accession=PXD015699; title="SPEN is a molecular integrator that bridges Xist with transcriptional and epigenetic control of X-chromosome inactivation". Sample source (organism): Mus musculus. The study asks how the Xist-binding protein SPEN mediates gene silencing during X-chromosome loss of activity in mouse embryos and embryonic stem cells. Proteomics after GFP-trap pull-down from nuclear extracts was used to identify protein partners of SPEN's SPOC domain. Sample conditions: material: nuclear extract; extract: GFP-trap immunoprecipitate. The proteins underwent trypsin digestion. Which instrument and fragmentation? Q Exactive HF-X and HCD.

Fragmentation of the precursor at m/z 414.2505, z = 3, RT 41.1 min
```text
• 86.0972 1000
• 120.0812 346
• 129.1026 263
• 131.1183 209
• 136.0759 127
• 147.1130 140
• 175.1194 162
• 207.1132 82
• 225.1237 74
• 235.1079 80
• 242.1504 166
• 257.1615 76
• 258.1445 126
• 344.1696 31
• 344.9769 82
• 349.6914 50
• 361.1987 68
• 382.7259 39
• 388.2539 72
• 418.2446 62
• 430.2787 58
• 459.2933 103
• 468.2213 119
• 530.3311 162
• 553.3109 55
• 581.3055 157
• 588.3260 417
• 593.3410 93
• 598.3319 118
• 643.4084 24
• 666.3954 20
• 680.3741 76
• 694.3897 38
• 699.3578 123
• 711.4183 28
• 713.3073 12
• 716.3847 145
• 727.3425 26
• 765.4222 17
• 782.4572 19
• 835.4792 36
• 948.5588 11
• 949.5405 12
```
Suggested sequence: QARELLAALQK [secure]
Mass error: -0.2 ppm
Bonds covered: 5 of 10
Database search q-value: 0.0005
From protein: Calcium homeostasis endoplasmic reticulum protein (Cherp, Q8CGZ0)
Taxon: Mus musculus
Precursor neutral mass: 1239.730 Da
Peaks accounted for: 86.0972 -> Imm-L/I, 129.1026 -> y1-H2O, 242.1504 -> internal LQ, 530.3311 -> y5, 581.3055 -> b5-NH3, 147.1130 -> y1, 258.1445 -> y2-NH3, 468.2213 -> b4-NH3, 598.3319 -> b5, 459.2933 -> y4, 257.1615 -> y2-H2O, 388.2539 -> y3, 418.2446 -> b8-H2O²⁺, 382.7259 -> b7-H2O²⁺, 694.3897 -> b6-NH3, 835.4792 -> b8-H2O, 711.4183 -> b6, 643.4084 -> y6, 782.4572 -> b7, 765.4222 -> b7-NH3, 949.5405 -> b9-NH3, 948.5588 -> b9-H2O